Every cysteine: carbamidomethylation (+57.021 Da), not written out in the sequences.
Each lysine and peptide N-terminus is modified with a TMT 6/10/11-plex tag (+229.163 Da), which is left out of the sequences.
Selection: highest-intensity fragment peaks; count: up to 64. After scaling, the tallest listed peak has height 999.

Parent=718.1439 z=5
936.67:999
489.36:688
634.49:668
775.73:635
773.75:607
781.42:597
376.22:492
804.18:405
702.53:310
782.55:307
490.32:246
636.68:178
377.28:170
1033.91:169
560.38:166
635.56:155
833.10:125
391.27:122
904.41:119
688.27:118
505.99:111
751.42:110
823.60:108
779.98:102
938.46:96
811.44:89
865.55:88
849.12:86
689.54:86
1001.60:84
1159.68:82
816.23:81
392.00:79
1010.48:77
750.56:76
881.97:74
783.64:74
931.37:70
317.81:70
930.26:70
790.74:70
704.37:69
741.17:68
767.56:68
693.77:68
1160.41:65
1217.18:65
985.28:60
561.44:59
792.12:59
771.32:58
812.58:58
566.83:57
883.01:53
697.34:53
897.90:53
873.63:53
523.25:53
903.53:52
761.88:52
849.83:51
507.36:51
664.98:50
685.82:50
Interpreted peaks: 376.22 -> y1 | 489.36 -> y2 | 560.38 -> y3 | 636.68 -> y12+++ | 773.75 -> y15+++ | 865.55 -> y17+++ | 634.49 -> b3 | 781.42 -> b4 | 391.27 -> b4++ | 849.12 -> b12-H3PO4++ | 377.28 -> y1 13C | 490.32 -> y2 13C | 561.44 -> y3 13C | 635.56 -> b3 13C | 782.55 -> b4 13C
Rank 1: IYQFPDCDS(+79.97)DEDEDFKLQDQALK [secure, 99%]
Modifications: phosphorylation on S9; Theoretical neutral mass: 3585.6831 Da; Precursor error: +0.0 ppm; Explained intensity: 45%; Bonds covered: 8 of 22; Source protein: Septin-4 (Septin4, P28661); Protein positions: 317-339; Species: Mus musculus; Observed mass: 3585.683 Da; Residues whose order the peaks leave open: I1-Q3, P5-D6, C7-D8, S9-E11, D12-Q20

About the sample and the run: The sample was taken from Mus musculus. The enzyme used for digestion was trypsin. How were the spectra acquired? On Orbitrap Fusion, using CID. Expect fragment mass errors of up to 0.5 m/z.